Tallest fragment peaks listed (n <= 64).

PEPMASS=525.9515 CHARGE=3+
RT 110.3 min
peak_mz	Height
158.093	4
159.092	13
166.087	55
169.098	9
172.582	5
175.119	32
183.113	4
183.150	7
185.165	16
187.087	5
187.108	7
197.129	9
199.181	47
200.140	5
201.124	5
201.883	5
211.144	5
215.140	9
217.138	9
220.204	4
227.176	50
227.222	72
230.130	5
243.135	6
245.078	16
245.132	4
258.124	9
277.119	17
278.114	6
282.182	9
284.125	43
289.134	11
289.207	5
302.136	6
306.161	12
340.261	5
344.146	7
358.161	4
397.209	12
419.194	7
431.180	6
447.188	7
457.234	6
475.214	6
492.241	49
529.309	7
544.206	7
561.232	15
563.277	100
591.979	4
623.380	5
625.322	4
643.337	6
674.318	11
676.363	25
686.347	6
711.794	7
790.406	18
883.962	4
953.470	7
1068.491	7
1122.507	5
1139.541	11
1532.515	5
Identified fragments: 175.119: y1+; 306.161: y2+; 492.241: y3+; 563.277: y4+; 676.363: y5+; 790.406: y6+; 953.470: y7+; 1068.491: y8+; 1139.541: y9+; 227.176: b2+; 340.261: b3+; 623.380: b6+; 158.093: y1-NH3+; 289.134: y2-NH3+; 475.214: y3-NH3+; 1122.507: y9-NH3+; 199.181: a2+; 169.098: internal PA; 183.150: internal LP-CO; 211.144: internal LP; 230.130: internal AW-CO; 258.124: internal AW; 278.114: internal YN; 282.182: internal LPA; 284.125: internal PAD; 397.209: internal LPAD; 447.188: internal PADY; 561.232: internal PADYN; 674.318: internal PADYNI; 159.092: immonium W
Top candidate: LLLPADYNIAWMR
Match confidence: 0.99
Chemical formula: C74H114N18O18S
Error: +3.0 ppm
Cleavages seen: 11 of 12
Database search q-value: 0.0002
Protein's organism: Danio rerio
Precursor neutral mass: 1574.833 Da
Residues the ladder does not order: none

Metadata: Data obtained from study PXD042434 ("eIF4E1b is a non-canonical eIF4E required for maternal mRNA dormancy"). Organism of origin: Danio rerio. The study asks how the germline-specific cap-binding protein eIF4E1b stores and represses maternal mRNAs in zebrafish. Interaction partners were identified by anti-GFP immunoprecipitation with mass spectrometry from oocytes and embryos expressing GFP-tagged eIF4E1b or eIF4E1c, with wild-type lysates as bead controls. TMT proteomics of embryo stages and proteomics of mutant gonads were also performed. The protease here was trypsin. For these spectra the fragmentation method was HCD.